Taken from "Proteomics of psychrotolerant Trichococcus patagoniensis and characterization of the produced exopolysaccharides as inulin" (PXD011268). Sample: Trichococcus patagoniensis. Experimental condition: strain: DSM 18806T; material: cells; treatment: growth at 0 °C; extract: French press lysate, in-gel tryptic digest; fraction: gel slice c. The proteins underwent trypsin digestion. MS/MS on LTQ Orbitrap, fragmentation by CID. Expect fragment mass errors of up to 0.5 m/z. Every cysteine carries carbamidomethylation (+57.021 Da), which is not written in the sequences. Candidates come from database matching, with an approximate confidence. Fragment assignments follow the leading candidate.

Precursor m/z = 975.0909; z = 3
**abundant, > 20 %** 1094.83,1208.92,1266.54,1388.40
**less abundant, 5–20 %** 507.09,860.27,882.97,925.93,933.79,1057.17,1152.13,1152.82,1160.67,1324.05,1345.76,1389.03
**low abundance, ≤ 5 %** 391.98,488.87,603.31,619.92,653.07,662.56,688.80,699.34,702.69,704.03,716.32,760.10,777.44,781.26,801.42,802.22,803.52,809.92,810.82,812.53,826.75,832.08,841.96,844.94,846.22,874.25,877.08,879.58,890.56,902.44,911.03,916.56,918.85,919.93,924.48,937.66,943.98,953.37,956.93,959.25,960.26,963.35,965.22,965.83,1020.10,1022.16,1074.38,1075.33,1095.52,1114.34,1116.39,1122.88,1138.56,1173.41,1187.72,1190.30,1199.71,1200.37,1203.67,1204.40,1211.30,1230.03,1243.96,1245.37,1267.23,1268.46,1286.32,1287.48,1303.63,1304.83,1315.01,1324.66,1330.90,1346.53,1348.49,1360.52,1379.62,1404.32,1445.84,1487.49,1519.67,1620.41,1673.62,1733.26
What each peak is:
507.09 y4+
619.92 y5+ +L
1204.40 y10+
760.10 y13++ +SEV
1160.67 y20++
1345.76 y23++ +LEK
1190.30 b10+
1404.32 b12+ +DV
702.69 b12++
1620.41 b14+ +SE
933.79 b16++ +VF
1094.83 b19++ +HNA
1152.82 b20++ +D
1208.92 b21++ +L
1266.54 b22++ +D
1324.05 b23++ +D
882.97 b23+++
1388.40 b24++ +E
925.93 b24+++
488.87 y4-H2O+
1286.32 y11-NH3+
1287.48 y11-NH3+ M+1
First choice: TMLEKLEDDDDVSEVFHNADLDDEE
How sure: near certain, 99%
Molecular formula: C121H183N29O53S; Theoretical neutral mass: 2922.2237 Da; Bond coverage: 13 of 24; Protein match: Probable transcriptional regulatory protein C8U37_109109 (C8U37_109109, A0A2T5IKK8); Protein's organism: Trichococcus patagoniensis